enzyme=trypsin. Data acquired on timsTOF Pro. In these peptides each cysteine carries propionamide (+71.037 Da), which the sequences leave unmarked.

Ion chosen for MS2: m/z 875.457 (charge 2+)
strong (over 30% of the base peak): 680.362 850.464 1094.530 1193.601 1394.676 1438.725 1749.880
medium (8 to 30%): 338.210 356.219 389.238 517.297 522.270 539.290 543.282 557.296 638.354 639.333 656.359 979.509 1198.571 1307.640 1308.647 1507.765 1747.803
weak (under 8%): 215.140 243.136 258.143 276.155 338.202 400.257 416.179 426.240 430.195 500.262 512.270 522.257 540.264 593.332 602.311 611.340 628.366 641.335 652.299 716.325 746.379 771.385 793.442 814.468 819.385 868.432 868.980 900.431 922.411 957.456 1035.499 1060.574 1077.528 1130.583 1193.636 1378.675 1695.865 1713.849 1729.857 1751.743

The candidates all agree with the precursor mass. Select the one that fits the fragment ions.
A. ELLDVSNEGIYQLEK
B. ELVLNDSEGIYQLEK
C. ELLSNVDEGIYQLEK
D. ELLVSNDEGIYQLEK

Pick C, ELLSNVDEGIYQLEK. Totals of matched b and y ions: 14 for A, 12 for B, 19 for C and 16 for D.

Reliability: almost certain, 99%
Fragment matches: 276.155: y2; 389.238: y3; 517.297: y4; 680.362: y5; 793.442: y6; 850.464: y7; 979.509: y8; 1094.530: y9; 1193.601: y10; 1307.640: y11; 1394.676: y12; 1507.765: y13; 243.136: b2; 356.219: b3; 557.296: b5; 656.359: b6; 771.385: b7; 900.431: b8; 957.456: b9; 258.143: y2-H2O; 338.210: b3-H2O; 540.264: b5-NH3; 638.354: b6-H2O; 639.333: b6-NH3; 215.140: a2; 628.366: a6; 1749.880: parent; 416.179: int(SNVD)